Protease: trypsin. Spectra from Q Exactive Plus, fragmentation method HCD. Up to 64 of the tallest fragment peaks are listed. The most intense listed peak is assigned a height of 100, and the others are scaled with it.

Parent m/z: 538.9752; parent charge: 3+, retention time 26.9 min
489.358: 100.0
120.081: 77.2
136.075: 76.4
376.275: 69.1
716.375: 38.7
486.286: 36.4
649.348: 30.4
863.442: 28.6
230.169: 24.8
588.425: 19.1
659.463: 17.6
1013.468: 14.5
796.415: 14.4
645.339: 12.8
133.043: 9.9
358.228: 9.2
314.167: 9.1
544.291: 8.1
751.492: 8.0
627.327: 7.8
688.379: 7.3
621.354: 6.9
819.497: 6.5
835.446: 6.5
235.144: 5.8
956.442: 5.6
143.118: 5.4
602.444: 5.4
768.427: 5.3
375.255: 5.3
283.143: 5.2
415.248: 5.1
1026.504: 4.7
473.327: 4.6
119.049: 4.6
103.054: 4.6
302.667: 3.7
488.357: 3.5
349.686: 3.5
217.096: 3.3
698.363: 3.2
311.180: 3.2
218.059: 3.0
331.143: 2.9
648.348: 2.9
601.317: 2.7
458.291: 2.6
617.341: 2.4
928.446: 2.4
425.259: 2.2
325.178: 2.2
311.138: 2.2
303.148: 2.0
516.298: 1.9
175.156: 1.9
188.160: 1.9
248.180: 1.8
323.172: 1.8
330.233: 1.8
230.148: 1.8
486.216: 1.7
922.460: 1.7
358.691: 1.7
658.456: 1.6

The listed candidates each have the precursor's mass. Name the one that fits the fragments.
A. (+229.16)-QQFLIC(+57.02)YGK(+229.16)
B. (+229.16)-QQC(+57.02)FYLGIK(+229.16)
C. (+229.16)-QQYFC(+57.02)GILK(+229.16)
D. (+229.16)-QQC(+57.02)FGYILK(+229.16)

It is C, (+229.16)-QQYFC(+57.02)GILK(+229.16). Series b and y, matched ions: 3 for A, 7 for B, 12 for C and 6 for D.

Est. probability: 0.99
Annotated peaks: y1 (376.275), y2 (489.358), y3 (602.444), y4 (659.463), y4++ (330.233), y5 (819.497), b1 (358.228), b2 (486.286), b3 (649.348), b4 (796.415), b5 (956.442), b6 (1013.468), a2 (458.291), a3 (621.354), a4 (768.427), a5 (928.446), internal C(+57.02)G (218.059), internal YF-CO (283.143), internal YF (311.138), internal C(+57.02)GI (331.143), immonium F (120.081), immonium C(cam) (133.043), immonium Y (136.075), whole tag (230.169)